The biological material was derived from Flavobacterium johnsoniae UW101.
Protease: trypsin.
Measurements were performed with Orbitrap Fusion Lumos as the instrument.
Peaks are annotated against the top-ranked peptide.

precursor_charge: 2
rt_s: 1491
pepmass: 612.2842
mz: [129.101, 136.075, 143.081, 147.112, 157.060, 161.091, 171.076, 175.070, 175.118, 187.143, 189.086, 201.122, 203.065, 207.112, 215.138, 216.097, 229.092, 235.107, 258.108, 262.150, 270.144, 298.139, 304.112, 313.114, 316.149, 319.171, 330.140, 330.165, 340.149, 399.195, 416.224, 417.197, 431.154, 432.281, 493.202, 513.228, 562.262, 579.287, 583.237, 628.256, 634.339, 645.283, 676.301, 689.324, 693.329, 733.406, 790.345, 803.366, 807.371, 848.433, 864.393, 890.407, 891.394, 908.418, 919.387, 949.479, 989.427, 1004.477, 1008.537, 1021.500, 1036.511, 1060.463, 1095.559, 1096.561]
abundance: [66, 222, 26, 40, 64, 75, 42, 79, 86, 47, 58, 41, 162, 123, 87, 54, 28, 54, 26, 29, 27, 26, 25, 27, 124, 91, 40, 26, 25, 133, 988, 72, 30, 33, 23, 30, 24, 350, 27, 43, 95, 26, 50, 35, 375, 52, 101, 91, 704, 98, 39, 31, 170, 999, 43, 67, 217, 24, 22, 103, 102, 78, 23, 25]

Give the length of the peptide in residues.
The peptide is 11 residues long.

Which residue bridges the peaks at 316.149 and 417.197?
Taking the difference yields 101.048, in agreement with threonine (T), residue mass 101.048.

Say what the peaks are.
908.418 [y8], 416.224 [y4], 807.371 [y7], 693.329 [y6], 579.287 [y5], 136.075 [Imm-Y], 891.394 [y8-NH3], 203.065 [b2], 316.149 [b3], 1021.500 [y9], 319.171 [y3], 215.138 [internal IT], 175.118 [y1], 175.070 [a2], 417.197 [b4], 216.097 [internal TN], 676.301 [y6-NH3], 187.143 [internal IT-CO], 628.256 [b6-NH3], 330.140 [internal TNN], 890.407 [y8-H2O], 513.228 [b5-H2O], 262.150 [y2], 229.092 [internal NN], 330.165 [internal DIT], 298.139 [b3-H2O], 645.283 [b6], 562.262 [y5-NH3], 1004.477 [y9-NH3], 493.202 [internal TNNY]

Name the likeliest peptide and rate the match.
SDITNNYPGSR
Conf.: 99%
Looks chimeric with: TSSTDVSDATIK, charge 2, m/z 612.80; its peaks: 147.112 [y1], 189.086 [b2], 432.281 [y4], 634.339 [y6], 733.406 [y7], 848.433 [y8], 949.479 [y9], 1036.511 [y10]